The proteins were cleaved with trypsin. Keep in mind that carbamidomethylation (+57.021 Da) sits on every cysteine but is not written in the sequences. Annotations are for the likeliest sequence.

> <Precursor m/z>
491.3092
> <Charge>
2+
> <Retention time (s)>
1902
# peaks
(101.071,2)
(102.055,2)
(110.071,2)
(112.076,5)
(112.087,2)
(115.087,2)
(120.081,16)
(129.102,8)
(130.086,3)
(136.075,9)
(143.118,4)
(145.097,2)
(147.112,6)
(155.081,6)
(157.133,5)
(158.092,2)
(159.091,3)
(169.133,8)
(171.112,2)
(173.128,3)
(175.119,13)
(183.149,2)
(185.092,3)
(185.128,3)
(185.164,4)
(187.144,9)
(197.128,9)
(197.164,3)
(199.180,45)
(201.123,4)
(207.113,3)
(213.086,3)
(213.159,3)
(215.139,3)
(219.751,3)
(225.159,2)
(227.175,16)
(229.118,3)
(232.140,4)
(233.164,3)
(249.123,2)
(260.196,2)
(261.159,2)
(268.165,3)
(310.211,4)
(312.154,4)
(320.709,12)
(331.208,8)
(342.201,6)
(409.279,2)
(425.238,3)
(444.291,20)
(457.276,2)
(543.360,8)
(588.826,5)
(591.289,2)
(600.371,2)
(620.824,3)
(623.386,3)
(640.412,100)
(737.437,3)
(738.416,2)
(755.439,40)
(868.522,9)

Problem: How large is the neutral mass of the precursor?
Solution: Taking the proton mass 1.00728 off the m/z and then multiplying by 2 gives 980.604 Da.

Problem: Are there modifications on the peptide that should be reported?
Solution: No modification to report.

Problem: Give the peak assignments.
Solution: 112.087 is Imm-R-NH3, 158.092 is y1-NH3, 169.133 is internal PV-CO, 175.119 is y1, 185.092 is internal DP-CO, 185.164 is internal VI-CO, 197.128 is internal PV, 199.180 is a2, 201.123 is internal LD-CO, 213.086 is internal DP, 213.159 is internal VI, 227.175 is b2, 229.118 is internal LD, 232.140 is y2, 310.211 is internal PVI, 312.154 is internal DPV, 320.709 is y6++, 331.208 is y3, 342.201 is b3, 409.279 is internal PVIV, 425.238 is internal LDPV, 444.291 is y4, 543.360 is y5, 623.386 is y6-NH3, 640.412 is y6, 738.416 is y7-NH3, 755.439 is y7, 868.522 is y8

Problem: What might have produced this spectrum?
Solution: ILDPVIVGR
Est. probability: 99%

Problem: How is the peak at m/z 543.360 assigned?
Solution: At m/z 543.360 the ion is y5, which denotes the last 5 residues (VIVGR), charge 1+.